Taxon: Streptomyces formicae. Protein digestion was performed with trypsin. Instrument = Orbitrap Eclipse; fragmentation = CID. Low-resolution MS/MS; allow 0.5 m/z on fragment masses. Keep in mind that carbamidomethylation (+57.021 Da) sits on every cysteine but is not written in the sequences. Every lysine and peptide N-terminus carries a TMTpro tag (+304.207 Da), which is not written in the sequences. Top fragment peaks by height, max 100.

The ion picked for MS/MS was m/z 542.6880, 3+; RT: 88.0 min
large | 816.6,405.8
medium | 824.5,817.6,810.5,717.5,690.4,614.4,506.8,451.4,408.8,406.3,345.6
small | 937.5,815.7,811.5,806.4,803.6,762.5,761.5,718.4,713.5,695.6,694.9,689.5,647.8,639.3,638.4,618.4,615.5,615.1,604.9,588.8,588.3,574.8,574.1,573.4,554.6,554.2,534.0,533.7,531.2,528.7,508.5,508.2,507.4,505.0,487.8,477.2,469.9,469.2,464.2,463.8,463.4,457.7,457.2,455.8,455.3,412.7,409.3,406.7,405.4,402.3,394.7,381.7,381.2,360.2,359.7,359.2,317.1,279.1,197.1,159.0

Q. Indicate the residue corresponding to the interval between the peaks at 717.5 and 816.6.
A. It works out to 99.1, which fits valine (V) (residue mass 99.1).

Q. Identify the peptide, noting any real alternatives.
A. ISIVVPVYK, 99%

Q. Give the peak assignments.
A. 405.8 [y4^2+], 408.8 [b5^2+], 451.4 [y1], 455.3 [y5^2+], 506.8 [b7^2+], 588.3 [b8^2+], 614.4 [y2], 618.4 [b3], 717.5 [b4], 718.4 [b4 isotope], 810.5 [y4], 811.5 [y4 isotope], 816.6 [b5], 817.6 [b5 isotope]

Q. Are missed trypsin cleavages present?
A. Zero missed sites.

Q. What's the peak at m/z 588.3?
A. m/z 588.3 is due to b8^2+, that is, the first 8 residues (ISIVVPVY), charge 2+.